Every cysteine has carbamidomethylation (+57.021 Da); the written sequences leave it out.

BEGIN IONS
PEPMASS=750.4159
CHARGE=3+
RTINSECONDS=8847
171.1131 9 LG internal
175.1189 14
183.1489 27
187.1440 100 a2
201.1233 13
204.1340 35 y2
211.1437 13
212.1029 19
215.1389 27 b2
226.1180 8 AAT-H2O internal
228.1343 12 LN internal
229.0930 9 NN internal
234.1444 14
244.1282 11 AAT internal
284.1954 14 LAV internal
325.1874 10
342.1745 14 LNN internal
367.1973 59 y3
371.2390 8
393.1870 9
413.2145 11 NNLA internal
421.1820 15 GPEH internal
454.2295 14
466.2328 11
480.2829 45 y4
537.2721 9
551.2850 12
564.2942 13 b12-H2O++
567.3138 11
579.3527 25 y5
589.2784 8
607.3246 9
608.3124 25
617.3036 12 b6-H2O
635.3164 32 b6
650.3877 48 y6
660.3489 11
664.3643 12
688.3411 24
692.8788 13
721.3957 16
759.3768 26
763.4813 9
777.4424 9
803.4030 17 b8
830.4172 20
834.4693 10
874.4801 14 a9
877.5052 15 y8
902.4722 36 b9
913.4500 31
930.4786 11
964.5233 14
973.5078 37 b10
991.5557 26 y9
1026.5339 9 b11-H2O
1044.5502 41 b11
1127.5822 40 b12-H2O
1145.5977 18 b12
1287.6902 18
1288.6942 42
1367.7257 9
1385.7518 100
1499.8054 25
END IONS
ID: TLGPEHPAVAATLNNLAVLYGK (confidence 99%)
Modifications: none
Elemental formula: C102H165N27O30
Monoisotopic mass: 2248.2216 Da
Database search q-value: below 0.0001
Order not shown by the fragments: T1-L2, G3-H6, P7-A8, N15-L16, G21-K22

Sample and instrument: The sample under study is from Schistosoma mansoni. The sample: material: male head; time: adult, 45 days after mouse infection; sex: male. Digestion was done with trypsin.